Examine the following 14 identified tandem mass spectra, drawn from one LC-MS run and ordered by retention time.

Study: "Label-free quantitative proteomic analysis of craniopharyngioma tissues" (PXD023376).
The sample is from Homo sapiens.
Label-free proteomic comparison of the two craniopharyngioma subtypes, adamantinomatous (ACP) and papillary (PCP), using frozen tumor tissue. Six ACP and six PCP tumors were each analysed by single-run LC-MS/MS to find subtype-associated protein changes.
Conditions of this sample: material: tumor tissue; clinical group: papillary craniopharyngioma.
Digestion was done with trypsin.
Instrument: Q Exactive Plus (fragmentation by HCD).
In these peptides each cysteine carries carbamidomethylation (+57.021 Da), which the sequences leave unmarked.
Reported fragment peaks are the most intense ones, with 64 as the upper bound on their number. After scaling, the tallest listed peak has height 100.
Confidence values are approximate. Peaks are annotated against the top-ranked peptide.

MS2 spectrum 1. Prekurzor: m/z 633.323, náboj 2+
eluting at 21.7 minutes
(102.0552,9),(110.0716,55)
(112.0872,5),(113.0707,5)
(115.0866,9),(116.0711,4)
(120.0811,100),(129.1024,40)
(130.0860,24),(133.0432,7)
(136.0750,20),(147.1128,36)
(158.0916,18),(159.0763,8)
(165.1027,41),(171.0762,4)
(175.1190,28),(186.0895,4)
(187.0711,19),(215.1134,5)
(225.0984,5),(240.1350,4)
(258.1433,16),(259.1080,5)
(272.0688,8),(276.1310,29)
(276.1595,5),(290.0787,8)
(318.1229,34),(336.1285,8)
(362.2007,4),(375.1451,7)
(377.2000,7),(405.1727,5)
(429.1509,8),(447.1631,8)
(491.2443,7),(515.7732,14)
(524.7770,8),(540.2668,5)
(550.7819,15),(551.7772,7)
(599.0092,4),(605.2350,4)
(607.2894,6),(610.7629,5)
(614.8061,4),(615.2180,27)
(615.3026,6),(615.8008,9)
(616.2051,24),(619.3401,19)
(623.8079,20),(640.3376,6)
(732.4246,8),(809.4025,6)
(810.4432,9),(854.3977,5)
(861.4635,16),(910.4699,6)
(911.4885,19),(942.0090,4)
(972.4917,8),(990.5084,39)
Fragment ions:
147.1128	y(1)
362.2007	y(3)
491.2443	y(4)
619.3401	y(5)
732.4246	y(6)
861.4635	y(7)
990.5084	y(8)
276.1310	b(2)
405.1727	b(3)
129.1024	y(1)-18
130.0860	y(1)-17
972.4917	y(8)-18
550.7819	y(9)-18^2
259.1080	b(2)-17
102.0552	E immonium
120.0811	F immonium
Ranking:
- FQEEIKENTK (near certain)
Formula: C55H88N14O20 | Neutral mass: 1264.631 Da

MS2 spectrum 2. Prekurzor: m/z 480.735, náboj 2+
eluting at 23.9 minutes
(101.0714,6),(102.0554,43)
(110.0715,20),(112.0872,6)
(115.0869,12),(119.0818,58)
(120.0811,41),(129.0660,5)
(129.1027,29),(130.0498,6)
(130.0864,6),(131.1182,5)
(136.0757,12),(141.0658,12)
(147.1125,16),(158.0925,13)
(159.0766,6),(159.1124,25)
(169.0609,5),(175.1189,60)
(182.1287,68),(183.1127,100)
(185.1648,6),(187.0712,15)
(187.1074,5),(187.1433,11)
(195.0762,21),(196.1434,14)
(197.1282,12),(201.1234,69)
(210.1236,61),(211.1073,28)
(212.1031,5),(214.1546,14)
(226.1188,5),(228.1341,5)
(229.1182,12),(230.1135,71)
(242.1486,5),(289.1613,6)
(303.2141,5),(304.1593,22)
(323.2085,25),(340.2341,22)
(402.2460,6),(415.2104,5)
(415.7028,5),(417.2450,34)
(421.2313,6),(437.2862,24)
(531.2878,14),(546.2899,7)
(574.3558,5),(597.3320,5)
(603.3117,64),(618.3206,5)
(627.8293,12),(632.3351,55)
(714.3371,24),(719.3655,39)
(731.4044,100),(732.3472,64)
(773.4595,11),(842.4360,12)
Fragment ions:
175.1189	y(1)
304.1593	y(2)
417.2450	y(3)
546.2899	y(4)
603.3117	y(5)
732.3472	y(6)
229.1182	b(2)
158.0925	y(1)-17
714.3371	y(6)-18
211.1073	b(2)-18
102.0554	a(1)
201.1234	a(2)
112.0872	R-17 immonium
Ranking:
- EVEGELER (near certain)
Formula: C39H65N11O17 | Neutral mass: 959.455 Da

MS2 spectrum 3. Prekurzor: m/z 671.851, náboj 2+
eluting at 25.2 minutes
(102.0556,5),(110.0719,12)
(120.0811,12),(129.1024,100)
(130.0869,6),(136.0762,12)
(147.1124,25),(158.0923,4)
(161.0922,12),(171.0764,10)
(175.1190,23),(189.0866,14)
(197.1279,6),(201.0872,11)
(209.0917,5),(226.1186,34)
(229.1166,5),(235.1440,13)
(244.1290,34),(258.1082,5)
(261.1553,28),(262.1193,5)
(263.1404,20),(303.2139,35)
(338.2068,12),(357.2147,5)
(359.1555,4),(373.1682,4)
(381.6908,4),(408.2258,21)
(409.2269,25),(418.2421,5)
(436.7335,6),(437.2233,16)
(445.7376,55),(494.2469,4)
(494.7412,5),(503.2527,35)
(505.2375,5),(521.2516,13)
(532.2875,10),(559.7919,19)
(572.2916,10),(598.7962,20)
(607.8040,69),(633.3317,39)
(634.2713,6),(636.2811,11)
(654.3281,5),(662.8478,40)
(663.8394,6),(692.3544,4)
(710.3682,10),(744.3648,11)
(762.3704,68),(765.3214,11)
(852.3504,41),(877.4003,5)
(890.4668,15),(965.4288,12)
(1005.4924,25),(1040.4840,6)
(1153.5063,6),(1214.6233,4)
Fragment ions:
147.1124	y(1)
303.2139	y(2)
418.2421	y(3)
532.2875	y(4)
633.3317	y(5)
762.3704	y(6)
381.6908	y(6)^2
890.4668	y(7)
445.7376	y(7)^2
1005.4924	y(8)
503.2527	y(8)^2
559.7919	y(9)^2
338.2068	b(3)
710.3682	b(6)
1040.4840	b(9)
598.7962	b(10)^2
129.1024	y(1)-18
130.0869	y(1)-17
744.3648	y(6)-18
436.7335	y(7)-18^2
437.2233	y(7)-17^2
494.2469	y(8)-18^2
494.7412	y(8)-17^2
1214.6233	y(10)-17
692.3544	b(6)-18
197.1279	a(2)
662.8478	precursor-18^2
229.1166	internal ID
244.1290	internal DK
357.2147	internal IDK
373.1682	internal DKE
102.0556	E immonium
Ranking:
- [-17.0265]-QLIDKETNDRK (near certain)
Formula: C56H95N17O21 | Neutral mass: 1341.687 Da

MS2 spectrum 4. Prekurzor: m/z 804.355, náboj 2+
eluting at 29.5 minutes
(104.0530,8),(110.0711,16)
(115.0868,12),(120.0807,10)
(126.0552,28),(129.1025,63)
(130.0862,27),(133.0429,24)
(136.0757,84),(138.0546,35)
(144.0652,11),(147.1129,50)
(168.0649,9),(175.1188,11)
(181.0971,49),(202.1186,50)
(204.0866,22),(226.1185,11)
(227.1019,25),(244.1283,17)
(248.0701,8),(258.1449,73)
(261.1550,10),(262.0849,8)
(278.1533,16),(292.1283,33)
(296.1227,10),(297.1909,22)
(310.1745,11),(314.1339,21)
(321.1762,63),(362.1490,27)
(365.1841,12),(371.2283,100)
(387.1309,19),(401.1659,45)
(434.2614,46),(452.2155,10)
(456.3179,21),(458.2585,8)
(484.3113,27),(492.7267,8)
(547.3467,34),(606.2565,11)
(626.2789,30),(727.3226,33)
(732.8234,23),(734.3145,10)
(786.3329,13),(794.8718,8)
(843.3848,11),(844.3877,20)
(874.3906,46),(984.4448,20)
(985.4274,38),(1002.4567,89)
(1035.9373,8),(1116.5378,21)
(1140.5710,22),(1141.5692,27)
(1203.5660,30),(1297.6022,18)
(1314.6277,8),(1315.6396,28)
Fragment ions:
147.1129	y(1)
278.1533	y(2)
365.1841	y(3)
452.2155	y(4)
626.2789	y(6)
727.3226	y(7)
874.3906	y(8)
1002.4567	y(9)
606.2565	b(5)
734.3145	b(6)
129.1025	y(1)-18
130.0862	y(1)-17
984.4448	y(9)-18
985.4274	y(9)-17
492.7267	y(9)-18^2
104.0530	M immonium
120.0807	F immonium
133.0429	C(cam) immonium
Ranking:
- TTCSRQFTSSSSMK (very likely)
Formula: C63H106N20O25S2 | Neutral mass: 1606.695 Da

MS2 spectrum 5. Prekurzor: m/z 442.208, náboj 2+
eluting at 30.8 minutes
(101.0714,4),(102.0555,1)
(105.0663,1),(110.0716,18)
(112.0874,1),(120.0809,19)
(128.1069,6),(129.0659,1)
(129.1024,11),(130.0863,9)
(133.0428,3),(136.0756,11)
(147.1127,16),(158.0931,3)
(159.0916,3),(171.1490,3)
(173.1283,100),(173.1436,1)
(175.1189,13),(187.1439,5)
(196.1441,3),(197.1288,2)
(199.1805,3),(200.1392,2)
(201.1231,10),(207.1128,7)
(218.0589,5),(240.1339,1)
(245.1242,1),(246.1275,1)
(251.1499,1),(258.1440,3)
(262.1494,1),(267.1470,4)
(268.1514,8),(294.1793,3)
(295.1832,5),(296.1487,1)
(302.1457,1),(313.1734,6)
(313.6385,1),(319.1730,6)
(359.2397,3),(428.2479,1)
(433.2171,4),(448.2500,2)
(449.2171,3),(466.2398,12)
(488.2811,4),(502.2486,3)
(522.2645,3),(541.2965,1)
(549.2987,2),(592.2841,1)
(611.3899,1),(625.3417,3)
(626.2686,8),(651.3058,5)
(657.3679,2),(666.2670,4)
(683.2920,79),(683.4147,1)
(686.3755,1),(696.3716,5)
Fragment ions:
175.1189	y(1)
262.1494	y(2)
319.1730	y(3)
466.2398	y(4)
626.2686	y(5)
313.6385	y(5)^2
683.2920	y(6)
201.1231	b(2)
258.1440	b(3)
158.0931	y(1)-17
245.1242	y(2)-17
302.1457	y(3)-17
449.2171	y(4)-17
666.2670	y(6)-17
240.1339	b(3)-18
173.1283	a(2)
218.0589	internal GC
112.0874	R-17 immonium
120.0809	F immonium
133.0428	C(cam) immonium
Ranking:
- SIGCFGSR (near certain)
Formula: C36H58N12O12S | Neutral mass: 882.401 Da

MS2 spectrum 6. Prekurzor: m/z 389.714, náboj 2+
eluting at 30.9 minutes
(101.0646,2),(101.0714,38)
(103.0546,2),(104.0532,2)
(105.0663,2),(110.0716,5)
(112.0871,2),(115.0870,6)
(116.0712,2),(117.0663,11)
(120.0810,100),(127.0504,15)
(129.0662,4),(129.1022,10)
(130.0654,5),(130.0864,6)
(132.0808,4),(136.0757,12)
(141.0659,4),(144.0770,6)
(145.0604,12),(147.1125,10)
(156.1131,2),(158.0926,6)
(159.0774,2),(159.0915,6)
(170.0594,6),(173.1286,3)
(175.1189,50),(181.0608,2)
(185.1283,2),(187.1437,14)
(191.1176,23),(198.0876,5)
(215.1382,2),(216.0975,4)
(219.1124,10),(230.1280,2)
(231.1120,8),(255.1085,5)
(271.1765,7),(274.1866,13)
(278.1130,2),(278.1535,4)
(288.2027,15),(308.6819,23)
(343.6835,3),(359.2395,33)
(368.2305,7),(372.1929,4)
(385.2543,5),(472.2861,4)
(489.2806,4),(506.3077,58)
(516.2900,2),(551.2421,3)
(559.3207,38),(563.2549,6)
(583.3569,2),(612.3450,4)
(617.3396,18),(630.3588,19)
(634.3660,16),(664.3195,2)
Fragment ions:
175.1189	y(1)
288.2027	y(2)
359.2395	y(3)
506.3077	y(4)
634.3660	y(5)
145.0604	b(2)
158.0926	y(1)-17
271.1765	y(2)-17
489.2806	y(4)-17
617.3396	y(5)-17
127.0504	b(2)-18
255.1085	b(3)-18
117.0663	a(2)
185.1283	internal AI
191.1176	internal FA-28
198.0876	internal SQ-18
216.0975	internal SQ
219.1124	internal FA
101.0714	Q immonium
112.0871	R-17 immonium
120.0810	F immonium
Ranking:
- GSQFAIR (near certain)
Formula: C34H55N11O10 | Neutral mass: 777.413 Da

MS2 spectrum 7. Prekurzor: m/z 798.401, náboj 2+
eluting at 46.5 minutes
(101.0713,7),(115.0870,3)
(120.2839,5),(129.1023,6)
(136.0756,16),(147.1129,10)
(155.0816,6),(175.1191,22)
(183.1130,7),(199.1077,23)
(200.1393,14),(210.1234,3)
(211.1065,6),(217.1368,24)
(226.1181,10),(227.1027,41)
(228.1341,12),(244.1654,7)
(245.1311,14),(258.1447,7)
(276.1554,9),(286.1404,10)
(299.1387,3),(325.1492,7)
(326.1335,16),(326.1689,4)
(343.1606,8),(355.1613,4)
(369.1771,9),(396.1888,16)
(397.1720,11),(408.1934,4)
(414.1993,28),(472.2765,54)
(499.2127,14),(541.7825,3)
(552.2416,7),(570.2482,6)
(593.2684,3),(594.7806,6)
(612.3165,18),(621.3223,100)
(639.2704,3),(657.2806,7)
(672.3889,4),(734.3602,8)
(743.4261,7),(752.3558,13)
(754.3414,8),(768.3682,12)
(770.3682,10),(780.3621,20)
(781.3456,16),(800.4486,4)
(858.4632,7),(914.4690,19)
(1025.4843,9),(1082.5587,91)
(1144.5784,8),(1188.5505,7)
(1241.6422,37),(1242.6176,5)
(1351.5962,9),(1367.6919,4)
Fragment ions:
147.1129	y(1)
276.1554	y(2)
472.2765	y(4)
672.3889	y(6)
743.4261	y(7)
858.4632	y(8)
1144.5784	y(11)
1241.6422	y(12)
621.3223	y(12)^2
734.3602	y(14)^2
226.1181	b(3)
355.1613	b(4)
129.1023	y(1)-18
258.1447	y(2)-18
612.3165	y(12)-18^2
101.0713	a(2)
326.1689	internal PVE
499.2127	internal PGTQD
570.2482	internal PGTQDA
Ranking:
- GAPEPGTQDASIPVEK (near certain)
Formula: C68H110N18O26 | Neutral mass: 1594.787 Da

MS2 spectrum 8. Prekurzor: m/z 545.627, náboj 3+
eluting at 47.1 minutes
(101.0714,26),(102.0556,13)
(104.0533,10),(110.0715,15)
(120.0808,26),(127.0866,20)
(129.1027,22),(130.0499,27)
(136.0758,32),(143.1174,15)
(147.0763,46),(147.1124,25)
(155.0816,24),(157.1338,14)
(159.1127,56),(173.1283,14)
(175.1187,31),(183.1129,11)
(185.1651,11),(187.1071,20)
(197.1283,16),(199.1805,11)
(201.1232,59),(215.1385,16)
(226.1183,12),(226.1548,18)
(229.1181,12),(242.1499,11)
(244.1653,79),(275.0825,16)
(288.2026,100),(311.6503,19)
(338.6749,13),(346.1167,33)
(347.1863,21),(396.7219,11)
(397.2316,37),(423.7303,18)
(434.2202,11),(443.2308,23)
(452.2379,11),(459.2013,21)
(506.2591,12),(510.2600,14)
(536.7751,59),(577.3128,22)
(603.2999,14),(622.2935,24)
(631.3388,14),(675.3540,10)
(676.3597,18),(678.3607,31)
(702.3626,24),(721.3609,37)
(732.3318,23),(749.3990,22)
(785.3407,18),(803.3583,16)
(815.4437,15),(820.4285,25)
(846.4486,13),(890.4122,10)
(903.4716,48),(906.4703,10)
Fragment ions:
147.1124	y(1)
244.1653	y(2)
702.3626	y(6)
815.4437	y(7)
242.1499	b(2)
622.2935	b(5)
311.6503	b(5)^2
721.3609	b(6)
820.4285	b(7)
129.1027	y(1)-18
226.1548	y(2)-18
631.3388	y(11)-17^2
101.0714	Q immonium
110.0715	H immonium
Ranking:
- IQDHQVVINCAIPK (near certain)
Formula: C71H119N21O21S | Neutral mass: 1633.859 Da

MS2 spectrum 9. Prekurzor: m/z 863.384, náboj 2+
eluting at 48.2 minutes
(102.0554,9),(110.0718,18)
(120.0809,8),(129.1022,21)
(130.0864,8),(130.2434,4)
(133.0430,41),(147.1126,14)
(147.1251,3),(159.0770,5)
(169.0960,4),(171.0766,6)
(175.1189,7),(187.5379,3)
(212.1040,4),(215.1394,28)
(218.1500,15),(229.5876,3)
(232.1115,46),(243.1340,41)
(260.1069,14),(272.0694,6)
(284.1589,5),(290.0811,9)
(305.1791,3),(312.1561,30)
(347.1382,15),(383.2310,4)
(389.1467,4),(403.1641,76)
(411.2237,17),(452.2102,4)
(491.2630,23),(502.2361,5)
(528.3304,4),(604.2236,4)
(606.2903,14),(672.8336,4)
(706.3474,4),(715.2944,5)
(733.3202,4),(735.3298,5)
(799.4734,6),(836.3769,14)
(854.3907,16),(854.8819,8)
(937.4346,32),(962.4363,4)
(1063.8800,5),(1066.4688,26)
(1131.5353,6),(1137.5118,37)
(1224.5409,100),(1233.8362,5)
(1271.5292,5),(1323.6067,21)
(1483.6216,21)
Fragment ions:
147.1126	y(1)
218.1500	y(2)
491.2630	y(4)
606.2903	y(5)
735.3298	y(6)
836.3769	y(7)
937.4346	y(8)
1066.4688	y(9)
1137.5118	y(10)
1224.5409	y(11)
1323.6067	y(12)
1483.6216	y(13)
243.1340	b(2)
403.1641	b(3)
502.2361	b(4)
129.1022	y(1)-18
130.0864	y(1)-17
733.3202	y(13)-18^2
215.1394	a(2)
854.3907	precursor-18^2
854.8819	precursor-17^2
159.0770	internal SA
232.1115	internal CV-28
260.1069	internal CV
272.0694	internal EC-18
290.0811	internal EC
347.1382	internal CVS
389.1467	internal ECV
102.0554	E immonium
133.0430	C(cam) immonium
Ranking:
- IECVSAETTEDCIAK (near certain)
Formula: C69H116N18O29S2 | Neutral mass: 1724.753 Da

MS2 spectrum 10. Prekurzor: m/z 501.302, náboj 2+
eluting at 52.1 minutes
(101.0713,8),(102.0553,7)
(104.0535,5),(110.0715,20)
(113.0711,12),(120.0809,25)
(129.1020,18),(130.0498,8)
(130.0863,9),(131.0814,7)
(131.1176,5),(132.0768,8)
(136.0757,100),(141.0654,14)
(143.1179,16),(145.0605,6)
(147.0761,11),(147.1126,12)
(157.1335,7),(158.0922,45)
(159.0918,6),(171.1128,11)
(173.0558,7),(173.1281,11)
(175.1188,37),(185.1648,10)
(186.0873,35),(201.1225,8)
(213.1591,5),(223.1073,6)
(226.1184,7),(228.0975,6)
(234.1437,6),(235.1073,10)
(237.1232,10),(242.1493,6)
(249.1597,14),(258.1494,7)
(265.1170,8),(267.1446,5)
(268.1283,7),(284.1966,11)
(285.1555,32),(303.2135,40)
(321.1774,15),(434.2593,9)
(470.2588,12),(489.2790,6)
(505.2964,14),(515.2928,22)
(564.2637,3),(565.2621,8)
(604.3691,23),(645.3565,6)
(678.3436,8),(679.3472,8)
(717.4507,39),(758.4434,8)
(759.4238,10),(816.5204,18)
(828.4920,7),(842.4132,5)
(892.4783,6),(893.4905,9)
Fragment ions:
147.1126	y(1)
234.1437	y(2)
321.1774	y(3)
434.2593	y(4)
505.2964	y(5)
604.3691	y(6)
717.4507	y(7)
816.5204	y(8)
186.0873	b(2)
285.1555	b(3)
129.1020	y(1)-18
130.0863	y(1)-17
267.1446	b(3)-18
268.1283	b(3)-17
158.0922	a(2)
284.1966	internal AVI
Ranking:
- NAVIVALSSK (near certain)
Formula: C44H80N12O14 | Neutral mass: 1000.589 Da

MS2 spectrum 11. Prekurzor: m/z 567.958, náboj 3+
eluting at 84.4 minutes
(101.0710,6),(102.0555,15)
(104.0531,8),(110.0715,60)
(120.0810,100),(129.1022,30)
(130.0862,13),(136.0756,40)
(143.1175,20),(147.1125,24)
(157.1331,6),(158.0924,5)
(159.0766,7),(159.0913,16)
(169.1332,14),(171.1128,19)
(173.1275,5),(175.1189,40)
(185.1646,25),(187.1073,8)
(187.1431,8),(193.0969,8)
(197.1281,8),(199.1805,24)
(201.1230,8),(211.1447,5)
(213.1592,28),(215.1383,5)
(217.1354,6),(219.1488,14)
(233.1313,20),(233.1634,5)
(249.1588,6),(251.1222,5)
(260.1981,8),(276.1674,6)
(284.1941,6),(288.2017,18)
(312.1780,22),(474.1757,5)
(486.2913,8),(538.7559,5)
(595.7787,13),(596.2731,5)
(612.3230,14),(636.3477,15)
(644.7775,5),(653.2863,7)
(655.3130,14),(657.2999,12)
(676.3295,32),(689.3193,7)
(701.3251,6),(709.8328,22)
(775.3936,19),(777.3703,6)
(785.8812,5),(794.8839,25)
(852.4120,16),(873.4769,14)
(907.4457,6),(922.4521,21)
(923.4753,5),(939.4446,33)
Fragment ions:
175.1189	y(1)
276.1674	y(2)
636.3477	y(5)
852.4120	y(7)
939.4446	y(8)
538.7559	y(9)^2
595.7787	y(10)^2
653.2863	y(11)^2
709.8328	y(12)^2
794.8839	y(14)^2
171.1128	b(2)
284.1941	b(3)
158.0924	y(1)-17
644.7775	y(11)-17^2
701.3251	y(12)-17^2
785.8812	y(14)-18^2
655.3130	b(12)-18^2
143.1175	a(2)
173.1275	internal VT-28
201.1230	internal VT
102.0555	E immonium
110.0715	H immonium
120.0810	F immonium
Ranking:
- LGLLDNHSSEFNVTR (near certain)
Formula: C73H116N22O25 | Neutral mass: 1700.852 Da

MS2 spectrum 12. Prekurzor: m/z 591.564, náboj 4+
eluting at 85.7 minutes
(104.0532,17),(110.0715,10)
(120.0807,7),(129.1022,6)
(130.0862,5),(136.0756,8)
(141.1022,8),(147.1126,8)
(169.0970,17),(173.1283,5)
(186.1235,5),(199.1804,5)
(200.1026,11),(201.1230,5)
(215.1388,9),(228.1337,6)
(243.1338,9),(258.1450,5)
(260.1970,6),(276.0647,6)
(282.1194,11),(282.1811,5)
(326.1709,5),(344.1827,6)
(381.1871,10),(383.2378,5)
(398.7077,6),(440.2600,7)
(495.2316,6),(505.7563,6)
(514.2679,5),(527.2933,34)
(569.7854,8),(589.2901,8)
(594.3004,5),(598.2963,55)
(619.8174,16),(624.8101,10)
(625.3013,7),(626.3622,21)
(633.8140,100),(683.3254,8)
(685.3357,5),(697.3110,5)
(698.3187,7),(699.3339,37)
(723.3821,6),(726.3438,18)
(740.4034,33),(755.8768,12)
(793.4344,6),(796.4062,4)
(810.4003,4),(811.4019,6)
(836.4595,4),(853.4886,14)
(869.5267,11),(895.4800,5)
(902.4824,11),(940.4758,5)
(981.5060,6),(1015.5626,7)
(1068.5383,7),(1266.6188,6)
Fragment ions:
147.1126	y(1)
383.2378	y(3)
440.2600	y(4)
527.2933	y(5)
626.3622	y(6)
740.4034	y(7)
853.4886	y(8)
683.3254	b(5)
796.4062	b(6)
398.7077	b(6)^2
895.4800	b(7)
505.7563	b(8)^2
569.7854	b(9)^2
598.2963	b(10)^2
1266.6188	b(11)
633.8140	b(11)^2
699.3339	b(12)^2
755.8768	b(13)^2
129.1022	y(1)-18
130.0862	y(1)-17
723.3821	y(7)-17
836.4595	y(8)-17
589.2901	b(10)-18^2
624.8101	b(11)-18^2
625.3013	b(11)-17^2
228.1337	internal LN
282.1194	internal SGH
381.1871	internal VSGH
104.0532	M immonium
110.0715	H immonium
136.0756	Y immonium
Ranking:
- EYRPHLVDQGAMLLNVSGHVK (near certain)
Formula: C104H167N31O30S | Neutral mass: 2362.227 Da

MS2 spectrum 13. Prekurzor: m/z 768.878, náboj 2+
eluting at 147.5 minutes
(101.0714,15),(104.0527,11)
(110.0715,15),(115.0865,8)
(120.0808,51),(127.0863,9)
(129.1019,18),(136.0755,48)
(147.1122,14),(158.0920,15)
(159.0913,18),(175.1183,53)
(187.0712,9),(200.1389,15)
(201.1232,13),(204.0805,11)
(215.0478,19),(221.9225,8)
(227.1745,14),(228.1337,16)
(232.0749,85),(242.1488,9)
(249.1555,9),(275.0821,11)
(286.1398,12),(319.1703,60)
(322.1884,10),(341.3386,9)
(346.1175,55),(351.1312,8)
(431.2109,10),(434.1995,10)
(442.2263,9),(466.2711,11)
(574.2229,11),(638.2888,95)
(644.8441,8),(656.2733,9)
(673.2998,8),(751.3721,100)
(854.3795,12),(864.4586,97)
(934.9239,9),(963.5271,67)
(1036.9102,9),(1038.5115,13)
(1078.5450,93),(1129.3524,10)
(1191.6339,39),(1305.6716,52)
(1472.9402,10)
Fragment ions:
175.1183	y(1)
319.1703	y(3)
434.1995	y(4)
638.2888	y(6)
751.3721	y(7)
864.4586	y(8)
963.5271	y(9)
1078.5450	y(10)
1191.6339	y(11)
1305.6716	y(12)
232.0749	b(2)
346.1175	b(3)
574.2229	b(5)
673.2998	b(6)
158.0920	y(1)-17
656.2733	b(6)-17
204.0805	a(2)
200.1389	internal NL-28
227.1745	internal IL
228.1337	internal NL
275.0821	internal CN
442.2263	internal NLDV
120.0808	F immonium
Ranking:
- ACNLDVILGFDGSR (near certain)
Formula: C65H105N19O22S | Neutral mass: 1535.741 Da

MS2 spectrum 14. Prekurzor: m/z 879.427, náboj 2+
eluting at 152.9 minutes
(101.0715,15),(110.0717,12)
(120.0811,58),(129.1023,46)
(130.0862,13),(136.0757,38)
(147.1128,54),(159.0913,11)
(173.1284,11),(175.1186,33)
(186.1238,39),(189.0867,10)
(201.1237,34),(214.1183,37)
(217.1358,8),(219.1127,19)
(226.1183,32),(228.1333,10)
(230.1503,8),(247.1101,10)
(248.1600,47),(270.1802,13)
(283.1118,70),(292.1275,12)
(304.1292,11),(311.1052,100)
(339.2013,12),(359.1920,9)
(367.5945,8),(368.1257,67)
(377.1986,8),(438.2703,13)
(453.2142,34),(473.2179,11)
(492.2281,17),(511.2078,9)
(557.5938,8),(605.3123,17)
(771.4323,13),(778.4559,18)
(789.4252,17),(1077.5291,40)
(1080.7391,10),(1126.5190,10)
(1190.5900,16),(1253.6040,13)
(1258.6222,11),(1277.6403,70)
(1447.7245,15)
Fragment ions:
147.1128	y(1)
248.1600	y(2)
377.1986	y(3)
492.2281	y(4)
605.3123	y(5)
789.4252	y(7)
1077.5291	y(9)
1190.5900	y(10)
1277.6403	y(11)
1447.7245	y(13)
311.1052	b(2)
368.1257	b(3)
129.1023	y(1)-18
130.0862	y(1)-17
230.1503	y(2)-18
359.1920	y(3)-18
771.4323	y(7)-18
304.1292	b(3)-64
283.1118	a(2)
173.1284	internal IS-28
201.1237	internal IS
473.2179	internal LCQA
101.0715	Q immonium
136.0757	Y immonium
Ranking:
- M[+15.9949]YGISLCQAILDETK (near certain)
Formula: C75H124N18O26S2 | Neutral mass: 1756.839 Da